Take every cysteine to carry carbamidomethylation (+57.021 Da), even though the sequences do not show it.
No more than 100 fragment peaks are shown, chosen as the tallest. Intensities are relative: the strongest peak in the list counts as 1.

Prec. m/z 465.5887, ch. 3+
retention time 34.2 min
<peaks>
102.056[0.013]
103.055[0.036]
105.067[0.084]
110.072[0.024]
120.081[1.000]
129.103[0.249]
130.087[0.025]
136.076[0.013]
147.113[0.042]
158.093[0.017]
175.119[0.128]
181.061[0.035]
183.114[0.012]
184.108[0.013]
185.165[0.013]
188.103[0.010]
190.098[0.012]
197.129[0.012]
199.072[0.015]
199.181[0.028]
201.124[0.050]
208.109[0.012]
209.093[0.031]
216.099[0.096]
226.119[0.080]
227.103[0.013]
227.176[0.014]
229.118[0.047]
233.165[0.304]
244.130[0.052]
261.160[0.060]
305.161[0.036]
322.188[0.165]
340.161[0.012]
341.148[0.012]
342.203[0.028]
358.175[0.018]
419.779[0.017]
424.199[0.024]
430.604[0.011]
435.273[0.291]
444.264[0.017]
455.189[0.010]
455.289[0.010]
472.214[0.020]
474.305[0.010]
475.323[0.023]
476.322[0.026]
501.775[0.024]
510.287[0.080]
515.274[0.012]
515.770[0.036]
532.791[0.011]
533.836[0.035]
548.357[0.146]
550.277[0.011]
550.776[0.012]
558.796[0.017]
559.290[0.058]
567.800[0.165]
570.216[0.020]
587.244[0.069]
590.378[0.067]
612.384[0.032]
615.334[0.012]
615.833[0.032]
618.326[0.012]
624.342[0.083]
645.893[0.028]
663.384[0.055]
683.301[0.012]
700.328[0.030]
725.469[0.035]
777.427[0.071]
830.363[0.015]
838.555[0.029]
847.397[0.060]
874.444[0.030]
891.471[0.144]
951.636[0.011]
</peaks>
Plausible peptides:
* FLDKNNDLLFR (confidence 80%)
* FIDKNNDLLFR (confidence 15%)
I/L variants: identical fragment masses.
Observed mass: 1393.744 Da
Assignments for the leading candidate:
F immonium 120.081
y1-NH3 158.093
y1 175.119
internal LL-CO 199.181
internal LD-CO 201.124
internal LL 227.176
internal LD 229.118
a2 233.165
b4-NH3 2+ 244.130
b2 261.160
y2-NH3 305.161
y2 322.188
internal DLL 342.203
b3-H2O 358.175
b7 2+ 424.199
y3 435.273
internal DKNN 472.214
y8-NH3 2+ 501.775
y8 2+ 510.287
y4 548.357
y9-H2O 2+ 558.796
y9-NH3 2+ 559.290
y9 2+ 567.800
y10-H2O 2+ 615.334
y10-NH3 2+ 615.833
b5 618.326
y10 2+ 624.342
y5 663.384
y6 777.427
b7-NH3 830.363
b7 847.397
y7-NH3 874.444
y7 891.471

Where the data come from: Sample origin: Homo sapiens. Recorded for this sample: strain: HUVEC; material: endothelial cell lysate immunoprecipitate; treatment: VEGF; time: 60 min; method: nanoLC-MS/MS Q Exactive, label-free DDA. MS2 fragmentation method: HCD.